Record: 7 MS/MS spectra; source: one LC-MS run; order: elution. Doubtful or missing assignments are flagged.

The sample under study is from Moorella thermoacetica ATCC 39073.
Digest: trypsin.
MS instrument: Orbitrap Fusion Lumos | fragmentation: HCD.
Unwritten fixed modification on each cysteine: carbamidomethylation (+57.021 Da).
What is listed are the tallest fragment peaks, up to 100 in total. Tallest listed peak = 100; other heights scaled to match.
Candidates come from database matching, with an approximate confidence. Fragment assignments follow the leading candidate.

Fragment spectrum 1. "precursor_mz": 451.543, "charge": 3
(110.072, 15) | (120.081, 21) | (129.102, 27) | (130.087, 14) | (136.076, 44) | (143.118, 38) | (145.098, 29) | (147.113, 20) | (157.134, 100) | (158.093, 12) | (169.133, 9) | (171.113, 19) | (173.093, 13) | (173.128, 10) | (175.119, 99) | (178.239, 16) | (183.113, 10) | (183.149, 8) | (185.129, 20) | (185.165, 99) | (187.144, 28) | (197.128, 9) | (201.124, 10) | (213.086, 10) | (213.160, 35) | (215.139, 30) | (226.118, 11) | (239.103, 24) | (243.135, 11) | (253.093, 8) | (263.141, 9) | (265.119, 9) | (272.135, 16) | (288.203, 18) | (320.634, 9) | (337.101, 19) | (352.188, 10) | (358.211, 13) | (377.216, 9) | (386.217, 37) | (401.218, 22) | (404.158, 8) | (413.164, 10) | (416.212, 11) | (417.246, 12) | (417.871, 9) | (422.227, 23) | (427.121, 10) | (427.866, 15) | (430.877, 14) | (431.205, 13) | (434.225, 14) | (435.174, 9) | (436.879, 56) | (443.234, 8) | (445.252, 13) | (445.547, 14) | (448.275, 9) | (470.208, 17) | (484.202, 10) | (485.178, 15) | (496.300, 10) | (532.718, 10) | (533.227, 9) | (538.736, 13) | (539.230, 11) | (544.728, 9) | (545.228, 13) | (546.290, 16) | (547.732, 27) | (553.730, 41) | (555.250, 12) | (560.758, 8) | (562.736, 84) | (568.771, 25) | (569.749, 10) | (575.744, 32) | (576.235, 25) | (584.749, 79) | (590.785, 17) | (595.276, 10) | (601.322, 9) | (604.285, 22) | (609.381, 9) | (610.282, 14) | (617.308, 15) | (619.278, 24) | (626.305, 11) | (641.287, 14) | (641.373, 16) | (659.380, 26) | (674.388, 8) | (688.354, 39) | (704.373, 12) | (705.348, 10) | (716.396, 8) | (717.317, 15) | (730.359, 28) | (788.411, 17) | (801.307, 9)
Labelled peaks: 175.119 (y1), 386.217 (y3), 730.359 (y7), 584.749 (y11^2+), 641.287 (y12^2+), 427.866 (y12^3+), 185.129 (b2), 158.093 (y1-NH3), 272.135 (y2-NH3), 555.250 (y5-NH3), 547.732 (y10-NH3^2+), 575.744 (y11-H2O^2+), 576.235 (y11-NH3^2+), 157.134 (a2), 445.547 (p-H2O^3+)
Candidate sequences: {"ALGIETASGEPNR plus a calcium ion in place of two protons (+37.947 Da), site not determined": 0.25}

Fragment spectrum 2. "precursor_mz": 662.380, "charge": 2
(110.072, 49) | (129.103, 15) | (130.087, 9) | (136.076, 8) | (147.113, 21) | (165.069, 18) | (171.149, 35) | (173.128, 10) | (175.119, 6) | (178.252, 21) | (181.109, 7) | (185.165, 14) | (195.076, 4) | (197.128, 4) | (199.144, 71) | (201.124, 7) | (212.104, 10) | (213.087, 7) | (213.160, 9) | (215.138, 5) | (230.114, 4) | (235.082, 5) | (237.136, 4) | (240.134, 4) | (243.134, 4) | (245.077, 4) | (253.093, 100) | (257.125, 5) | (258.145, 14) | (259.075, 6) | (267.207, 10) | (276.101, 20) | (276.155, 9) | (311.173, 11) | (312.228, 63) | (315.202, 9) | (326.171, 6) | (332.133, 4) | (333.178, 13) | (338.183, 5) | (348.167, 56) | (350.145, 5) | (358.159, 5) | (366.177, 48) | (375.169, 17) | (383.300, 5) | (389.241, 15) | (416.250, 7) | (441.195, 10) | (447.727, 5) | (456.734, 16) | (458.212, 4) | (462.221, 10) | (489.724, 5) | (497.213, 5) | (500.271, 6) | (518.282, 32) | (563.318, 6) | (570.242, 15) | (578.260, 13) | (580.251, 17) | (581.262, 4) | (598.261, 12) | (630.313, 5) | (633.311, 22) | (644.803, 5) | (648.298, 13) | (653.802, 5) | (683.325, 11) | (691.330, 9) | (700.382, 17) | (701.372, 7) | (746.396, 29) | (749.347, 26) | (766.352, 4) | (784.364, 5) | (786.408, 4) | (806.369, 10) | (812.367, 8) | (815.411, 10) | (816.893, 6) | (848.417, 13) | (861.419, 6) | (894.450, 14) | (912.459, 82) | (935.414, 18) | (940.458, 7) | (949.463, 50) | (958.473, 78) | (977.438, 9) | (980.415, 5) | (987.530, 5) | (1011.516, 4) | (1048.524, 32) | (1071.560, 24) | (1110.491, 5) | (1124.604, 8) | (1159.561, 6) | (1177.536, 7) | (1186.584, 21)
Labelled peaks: 147.113 (y1), 315.202 (y3), 416.250 (y4), 563.318 (y5), 700.382 (y6), 815.411 (y7), 912.459 (y8), 456.734 (y8^2+), 1011.516 (y9), 1124.604 (y10), 199.144 (b2), 312.228 (b3), 129.103 (y1-H2O), 130.087 (y1-NH3), 201.124 (y2-NH3), 894.450 (y8-H2O), 447.727 (y8-H2O^2+), 171.149 (a2), 350.145 (PDH internal), 497.213 (PDHF internal), 598.261 (PDHFT internal), 110.072 (imm. H)
Candidate sequences: {"VVLVPDHFTPAK picked at isotope +1": 0.99}

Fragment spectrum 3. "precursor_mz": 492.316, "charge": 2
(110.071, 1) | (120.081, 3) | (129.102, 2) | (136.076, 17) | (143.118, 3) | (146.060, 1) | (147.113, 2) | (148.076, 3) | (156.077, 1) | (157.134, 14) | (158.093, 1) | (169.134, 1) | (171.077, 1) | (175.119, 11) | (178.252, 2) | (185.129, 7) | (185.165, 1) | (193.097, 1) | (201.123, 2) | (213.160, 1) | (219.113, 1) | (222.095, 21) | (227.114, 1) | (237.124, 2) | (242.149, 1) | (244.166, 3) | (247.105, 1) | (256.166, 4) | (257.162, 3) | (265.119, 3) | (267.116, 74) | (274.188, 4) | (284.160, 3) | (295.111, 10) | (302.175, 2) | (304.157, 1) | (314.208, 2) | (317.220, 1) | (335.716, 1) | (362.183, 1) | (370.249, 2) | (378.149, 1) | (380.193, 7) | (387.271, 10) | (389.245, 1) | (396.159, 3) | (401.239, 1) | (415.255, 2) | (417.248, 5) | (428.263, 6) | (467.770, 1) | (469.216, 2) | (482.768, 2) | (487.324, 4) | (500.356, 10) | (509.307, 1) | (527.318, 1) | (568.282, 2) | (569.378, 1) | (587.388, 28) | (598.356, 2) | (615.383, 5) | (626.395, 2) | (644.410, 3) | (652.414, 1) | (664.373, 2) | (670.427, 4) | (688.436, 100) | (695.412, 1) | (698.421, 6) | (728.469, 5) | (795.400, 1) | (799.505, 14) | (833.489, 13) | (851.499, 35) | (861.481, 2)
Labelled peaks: 147.113 (y1), 317.220 (y3), 487.324 (y5), 244.166 (y5^2+), 615.383 (y6), 728.469 (y7), 799.505 (y8), 185.129 (b2), 256.166 (b3), 129.102 (y1-H2O), 598.356 (y6-NH3), 157.134 (a2)
Candidate sequences: {"ALALQGLAVK": 0.85}

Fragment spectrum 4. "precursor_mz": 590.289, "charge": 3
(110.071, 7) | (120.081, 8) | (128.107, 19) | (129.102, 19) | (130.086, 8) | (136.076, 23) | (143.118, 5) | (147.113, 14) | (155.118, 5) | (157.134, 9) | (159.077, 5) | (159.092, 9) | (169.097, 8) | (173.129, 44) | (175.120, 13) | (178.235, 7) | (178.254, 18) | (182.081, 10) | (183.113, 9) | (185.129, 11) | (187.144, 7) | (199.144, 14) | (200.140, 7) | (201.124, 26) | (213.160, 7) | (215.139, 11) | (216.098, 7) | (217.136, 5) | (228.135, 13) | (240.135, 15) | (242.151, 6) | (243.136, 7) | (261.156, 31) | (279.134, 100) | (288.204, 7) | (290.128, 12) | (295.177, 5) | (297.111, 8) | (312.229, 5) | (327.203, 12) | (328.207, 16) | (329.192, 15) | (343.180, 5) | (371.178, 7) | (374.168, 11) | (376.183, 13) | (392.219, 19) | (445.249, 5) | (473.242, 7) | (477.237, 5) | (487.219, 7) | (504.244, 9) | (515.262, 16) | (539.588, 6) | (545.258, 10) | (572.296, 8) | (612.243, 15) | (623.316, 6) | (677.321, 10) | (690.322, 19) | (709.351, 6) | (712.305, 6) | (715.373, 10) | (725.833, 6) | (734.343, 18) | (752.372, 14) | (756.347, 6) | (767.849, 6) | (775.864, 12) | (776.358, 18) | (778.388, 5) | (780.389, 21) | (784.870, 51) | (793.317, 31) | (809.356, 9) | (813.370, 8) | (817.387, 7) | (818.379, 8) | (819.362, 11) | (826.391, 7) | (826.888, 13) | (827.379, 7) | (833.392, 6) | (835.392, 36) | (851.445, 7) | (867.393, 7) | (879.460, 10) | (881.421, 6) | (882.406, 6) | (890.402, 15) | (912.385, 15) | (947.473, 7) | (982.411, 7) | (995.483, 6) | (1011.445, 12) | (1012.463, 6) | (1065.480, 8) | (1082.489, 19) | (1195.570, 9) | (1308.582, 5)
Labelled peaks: nothing assigned
Candidate sequences: unknown

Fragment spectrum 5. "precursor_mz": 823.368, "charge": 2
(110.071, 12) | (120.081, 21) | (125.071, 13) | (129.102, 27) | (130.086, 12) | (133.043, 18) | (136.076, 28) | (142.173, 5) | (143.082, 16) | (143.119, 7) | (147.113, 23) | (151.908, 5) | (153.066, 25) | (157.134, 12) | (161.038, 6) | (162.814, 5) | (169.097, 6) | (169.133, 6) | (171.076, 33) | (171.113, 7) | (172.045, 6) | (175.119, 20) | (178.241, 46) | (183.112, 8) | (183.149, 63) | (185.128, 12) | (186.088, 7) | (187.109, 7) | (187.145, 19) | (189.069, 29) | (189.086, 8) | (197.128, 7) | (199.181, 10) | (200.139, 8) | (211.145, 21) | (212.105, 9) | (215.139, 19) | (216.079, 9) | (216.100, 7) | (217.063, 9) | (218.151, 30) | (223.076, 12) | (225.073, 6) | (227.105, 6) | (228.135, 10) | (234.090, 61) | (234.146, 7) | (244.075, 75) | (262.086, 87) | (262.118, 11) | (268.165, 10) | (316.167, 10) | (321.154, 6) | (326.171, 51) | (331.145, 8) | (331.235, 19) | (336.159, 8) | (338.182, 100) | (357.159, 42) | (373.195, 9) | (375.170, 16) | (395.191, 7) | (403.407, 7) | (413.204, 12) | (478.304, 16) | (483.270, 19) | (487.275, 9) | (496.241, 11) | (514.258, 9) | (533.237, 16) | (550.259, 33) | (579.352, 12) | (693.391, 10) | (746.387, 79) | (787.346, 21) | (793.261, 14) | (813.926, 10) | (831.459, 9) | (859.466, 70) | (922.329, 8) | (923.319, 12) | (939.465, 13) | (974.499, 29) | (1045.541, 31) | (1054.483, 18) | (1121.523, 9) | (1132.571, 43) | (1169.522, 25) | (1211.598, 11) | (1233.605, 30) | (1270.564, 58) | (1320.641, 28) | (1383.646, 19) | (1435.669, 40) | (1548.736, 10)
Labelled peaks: 147.113 (y1), 218.151 (y2), 331.235 (y3), 478.304 (y4), 579.352 (y5), 693.391 (y6), 939.465 (y8), 1054.483 (y9), 1169.522 (y10), 1270.564 (y11), 1383.646 (y12), 262.086 (b2), 375.170 (b3), 129.102 (y1-H2O), 130.086 (y1-NH3), 200.139 (y2-H2O), 244.075 (b2-H2O), 357.159 (b3-H2O), 133.043 (a1), 234.090 (a2), 120.081 (imm. F)
Candidate sequences: {"CTITDDDMNTFIAK picked at isotope +1": 0.99}

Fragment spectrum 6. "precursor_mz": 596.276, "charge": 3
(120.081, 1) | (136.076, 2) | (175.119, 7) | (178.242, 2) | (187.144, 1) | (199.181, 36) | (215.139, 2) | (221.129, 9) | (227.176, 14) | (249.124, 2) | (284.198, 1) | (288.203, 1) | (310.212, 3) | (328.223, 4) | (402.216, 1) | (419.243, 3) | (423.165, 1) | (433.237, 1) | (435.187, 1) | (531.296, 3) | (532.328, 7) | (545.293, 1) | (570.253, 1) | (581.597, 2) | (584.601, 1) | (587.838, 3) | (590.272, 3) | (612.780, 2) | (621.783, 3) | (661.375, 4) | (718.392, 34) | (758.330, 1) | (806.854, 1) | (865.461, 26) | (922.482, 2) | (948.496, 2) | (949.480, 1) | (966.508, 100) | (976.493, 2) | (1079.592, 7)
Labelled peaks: nothing assigned
Candidate sequences: no confident match

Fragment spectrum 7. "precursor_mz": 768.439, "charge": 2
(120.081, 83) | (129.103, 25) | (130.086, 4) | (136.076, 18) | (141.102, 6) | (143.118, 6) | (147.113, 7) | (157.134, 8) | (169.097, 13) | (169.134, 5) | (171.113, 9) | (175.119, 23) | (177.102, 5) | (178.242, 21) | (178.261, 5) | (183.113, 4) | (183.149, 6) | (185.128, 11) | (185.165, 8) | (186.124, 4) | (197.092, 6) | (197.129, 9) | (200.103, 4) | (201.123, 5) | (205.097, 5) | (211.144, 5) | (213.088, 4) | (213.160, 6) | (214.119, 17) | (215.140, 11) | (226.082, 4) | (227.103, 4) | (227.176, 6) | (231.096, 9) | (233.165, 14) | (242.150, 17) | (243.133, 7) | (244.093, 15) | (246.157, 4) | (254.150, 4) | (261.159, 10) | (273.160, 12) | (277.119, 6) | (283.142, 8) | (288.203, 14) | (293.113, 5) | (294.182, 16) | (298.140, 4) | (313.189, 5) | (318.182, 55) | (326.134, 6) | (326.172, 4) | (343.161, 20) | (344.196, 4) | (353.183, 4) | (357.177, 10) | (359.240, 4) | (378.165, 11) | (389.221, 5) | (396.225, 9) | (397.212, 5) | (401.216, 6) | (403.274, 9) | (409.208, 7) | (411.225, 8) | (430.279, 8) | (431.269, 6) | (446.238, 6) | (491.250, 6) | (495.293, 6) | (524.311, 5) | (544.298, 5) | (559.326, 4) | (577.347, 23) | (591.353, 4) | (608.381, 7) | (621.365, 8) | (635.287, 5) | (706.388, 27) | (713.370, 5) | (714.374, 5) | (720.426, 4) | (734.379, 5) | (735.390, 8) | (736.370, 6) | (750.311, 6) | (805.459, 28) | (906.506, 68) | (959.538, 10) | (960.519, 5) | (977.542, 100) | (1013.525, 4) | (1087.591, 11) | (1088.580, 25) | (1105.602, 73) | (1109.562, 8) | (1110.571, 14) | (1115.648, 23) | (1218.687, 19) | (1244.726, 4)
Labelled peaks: 175.119 (y1), 246.157 (y2), 359.240 (y3), 430.279 (y4), 577.347 (y5), 706.388 (y6), 805.459 (y7), 906.506 (y8), 977.542 (y9), 1105.602 (y10), 1218.687 (y11), 171.113 (b2), 318.182 (b3), 431.269 (b4), 559.326 (b5), 960.519 (y9-NH3), 1087.591 (y10-H2O), 544.298 (y10-H2O^2+), 1088.580 (b10-H2O), 143.118 (a2), 403.274 (a4), 157.134 (AL-CO internal), 177.102 (GF-CO internal), 183.113 (TV-H2O internal), 185.128 (AL internal), 200.103 (QA internal), 201.123 (TV internal), 205.097 (GF internal), 233.165 (FL-CO internal), 242.150 (LQ internal), 261.159 (FL internal), 277.119 (EF internal), 313.189 (LQA internal), 389.221 (FLQ internal), 446.238 (GFLQ internal), 120.081 (imm. F)
Candidate sequences: {"LGFLQATVEFALAR": 0.90}